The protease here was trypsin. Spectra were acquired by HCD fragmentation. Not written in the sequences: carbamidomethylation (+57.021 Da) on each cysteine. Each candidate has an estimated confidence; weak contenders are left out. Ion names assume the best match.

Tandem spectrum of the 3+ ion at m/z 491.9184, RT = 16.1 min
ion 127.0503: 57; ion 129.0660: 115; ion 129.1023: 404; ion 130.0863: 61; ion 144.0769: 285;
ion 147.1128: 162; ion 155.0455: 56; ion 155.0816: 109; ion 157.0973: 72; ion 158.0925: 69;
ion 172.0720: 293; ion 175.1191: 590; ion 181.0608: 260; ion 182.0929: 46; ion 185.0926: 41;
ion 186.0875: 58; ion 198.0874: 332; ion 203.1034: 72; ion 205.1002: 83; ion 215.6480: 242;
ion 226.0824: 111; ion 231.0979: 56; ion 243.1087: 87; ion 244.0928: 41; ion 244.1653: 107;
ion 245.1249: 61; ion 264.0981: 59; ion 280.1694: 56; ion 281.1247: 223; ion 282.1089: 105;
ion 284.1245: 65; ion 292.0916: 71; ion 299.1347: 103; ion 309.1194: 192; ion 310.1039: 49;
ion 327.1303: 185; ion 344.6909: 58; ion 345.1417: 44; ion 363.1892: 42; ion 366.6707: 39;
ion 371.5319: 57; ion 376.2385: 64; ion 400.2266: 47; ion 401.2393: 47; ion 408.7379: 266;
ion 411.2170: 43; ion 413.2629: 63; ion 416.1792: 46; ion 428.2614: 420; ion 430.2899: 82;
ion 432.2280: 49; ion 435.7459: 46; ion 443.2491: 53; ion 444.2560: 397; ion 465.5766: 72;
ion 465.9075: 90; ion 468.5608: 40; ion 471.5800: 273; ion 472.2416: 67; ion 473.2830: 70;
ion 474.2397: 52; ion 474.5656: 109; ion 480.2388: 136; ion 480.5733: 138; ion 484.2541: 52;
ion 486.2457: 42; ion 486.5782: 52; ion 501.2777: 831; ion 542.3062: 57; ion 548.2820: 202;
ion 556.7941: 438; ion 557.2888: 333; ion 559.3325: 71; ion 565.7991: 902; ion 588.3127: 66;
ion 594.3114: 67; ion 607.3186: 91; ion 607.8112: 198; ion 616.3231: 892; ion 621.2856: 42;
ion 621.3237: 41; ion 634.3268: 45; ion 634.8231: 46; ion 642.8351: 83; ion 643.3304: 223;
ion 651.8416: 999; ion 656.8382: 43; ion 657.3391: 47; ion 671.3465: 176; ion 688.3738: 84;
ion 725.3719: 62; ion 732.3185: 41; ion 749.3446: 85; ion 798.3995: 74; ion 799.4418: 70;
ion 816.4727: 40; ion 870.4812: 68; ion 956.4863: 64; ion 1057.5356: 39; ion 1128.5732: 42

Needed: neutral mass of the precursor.
By the relation M = (m/z − 1.00728) × 3, M is 1472.733 Da.

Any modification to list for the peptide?
The answer is yes: carbamylation on the N-terminus.

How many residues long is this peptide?
Length: 12 residues.

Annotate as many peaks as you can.
175.1191	y_1+ +R
430.2899	y_3+ +VR
215.6480	y_3++
559.3325	y_4+ +E
280.1694	y_4++
688.3738	y_5+ +E
344.6909	y_5++
816.4727	y_6+ +K
408.7379	y_6++
444.2560	y_7++ +A
501.2777	y_8++ +N
565.7991	y_9++ +E
616.3231	y_10++ +T
411.2170	y_10+++
651.8416	y_11++ +A
172.0720	b_1+ +(carb)-Q
243.1087	b_2+ +A
158.0925	y_1-NH3+
413.2629	y_3-NH3+
542.3062	y_4-NH3+
671.3465	y_5-NH3+
799.4418	y_6-NH3+
400.2266	y_6-NH3++
870.4812	y_7-NH3+
435.7459	y_7-NH3++
556.7941	y_9-H2O++
557.2888	y_9-NH3++
607.3186	y_10-H2O++
607.8112	y_10-NH3++
642.8351	y_11-H2O++
643.3304	y_11-NH3++
226.0824	b_2-NH3+
327.1303	b_3-NH3+
144.0769	a_1+
486.2457	parent-NH3+++
186.0875	int NA
203.1034	int TE-CO
231.0979	int TE
244.0928	int EN
345.1417	int TEN
416.1792	int ATEN
486.5782	parent-NH3+++ iso1

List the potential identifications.
(carb)-QATENAKEEVRR
Chance of being right: 99%